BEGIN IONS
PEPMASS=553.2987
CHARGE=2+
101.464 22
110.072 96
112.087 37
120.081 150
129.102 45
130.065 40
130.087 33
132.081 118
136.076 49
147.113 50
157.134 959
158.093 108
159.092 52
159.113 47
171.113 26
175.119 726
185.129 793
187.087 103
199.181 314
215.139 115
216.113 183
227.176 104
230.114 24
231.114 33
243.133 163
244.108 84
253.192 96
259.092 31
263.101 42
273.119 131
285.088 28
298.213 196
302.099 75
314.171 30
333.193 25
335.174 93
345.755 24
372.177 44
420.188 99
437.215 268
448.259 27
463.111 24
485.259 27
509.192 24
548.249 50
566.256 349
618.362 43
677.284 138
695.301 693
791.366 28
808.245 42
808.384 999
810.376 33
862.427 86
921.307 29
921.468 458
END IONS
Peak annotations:
808.384 → y6
157.134 → a2
185.129 → b2
175.119 → y1
695.301 → y5
921.468 → y7
566.256 → y4
199.181 → internal LI-CO
437.215 → y3
298.213 → b3
243.133 → internal LE
120.081 → imm F
677.284 → y5-H2O
273.119 → y2-NH3
215.139 → internal LE-CO
158.093 → y1-NH3
227.176 → internal LI
420.188 → y3-NH3
548.249 → y4-H2O
372.177 → internal LEE
263.101 → internal FD
112.087 → imm R-NH3
259.092 → internal EE
485.259 → internal ILEE
Putative peptide: ALILEEFDR
Confidence in the match: very strong
Modified residues: none
Chemical formula: C50H80N12O16
Precursor mass error: +1.2 ppm
Intensity explained: 80%
Bonds covered: 6 of 8
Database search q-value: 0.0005
Source protein: Branched-chain-amino-acid aminotransferase (NCU00792, Q7SFT9)

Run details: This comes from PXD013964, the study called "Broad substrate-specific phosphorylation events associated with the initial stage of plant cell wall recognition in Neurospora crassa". Sample source (organism): Neurospora crassa. Sample conditions: strain: FGSC 2489; genotype: wild type; medium: Vogel's salts, pre-grown on 2% sucrose; treatment: D-galacturonic acid + L-rhamnose; dose: 1 mM each; time: 2 minute. Digestion: trypsin. The mass spectrometer used for acquisition was Q Exactive.